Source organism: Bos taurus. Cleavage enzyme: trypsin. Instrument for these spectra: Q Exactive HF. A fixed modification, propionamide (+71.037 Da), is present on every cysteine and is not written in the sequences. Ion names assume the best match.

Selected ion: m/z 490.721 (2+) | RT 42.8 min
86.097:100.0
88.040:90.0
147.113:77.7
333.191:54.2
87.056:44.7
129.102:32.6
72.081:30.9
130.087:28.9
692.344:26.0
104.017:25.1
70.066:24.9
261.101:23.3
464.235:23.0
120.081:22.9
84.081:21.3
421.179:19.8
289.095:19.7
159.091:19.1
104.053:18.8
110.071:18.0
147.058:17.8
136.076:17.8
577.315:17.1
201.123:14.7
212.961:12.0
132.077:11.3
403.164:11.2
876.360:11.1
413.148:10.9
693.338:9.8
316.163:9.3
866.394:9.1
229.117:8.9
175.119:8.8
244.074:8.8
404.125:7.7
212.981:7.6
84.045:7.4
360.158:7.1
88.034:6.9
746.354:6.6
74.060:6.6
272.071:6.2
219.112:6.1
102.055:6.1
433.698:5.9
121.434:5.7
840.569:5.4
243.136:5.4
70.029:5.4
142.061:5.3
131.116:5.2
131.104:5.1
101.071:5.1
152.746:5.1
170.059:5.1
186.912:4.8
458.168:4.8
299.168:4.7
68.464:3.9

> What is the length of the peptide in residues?
Residue count: 7.

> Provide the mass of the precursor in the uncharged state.
979.427 Da, which is the difference m/z − 1.00728 multiplied by 2.

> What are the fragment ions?
147.11 = y1 | 333.19 = y2 | 464.24 = y3 | 577.32 = y4 | 692.34 = y5 | 866.39 = y6 | 433.70 = y6++ | 289.10 = b2 | 404.13 = b3 | 129.10 = y1-H2O | 130.09 = y1-NH3 | 316.16 = y2-NH3 | 272.07 = b2-NH3 | 87.06 = a1 | 261.10 = a2 | 201.12 = internal DL-CO | 229.12 = internal DL | 360.16 = internal DLM | 403.16 = internal CDL | 84.08 = immonium K-NH3 | 86.10 = immonium L/I | 88.04 = immonium D | 104.05 = immonium M | 159.09 = immonium W

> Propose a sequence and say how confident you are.
NCDLMWK
Match confidence: almost certain
Not ruled out: nothing close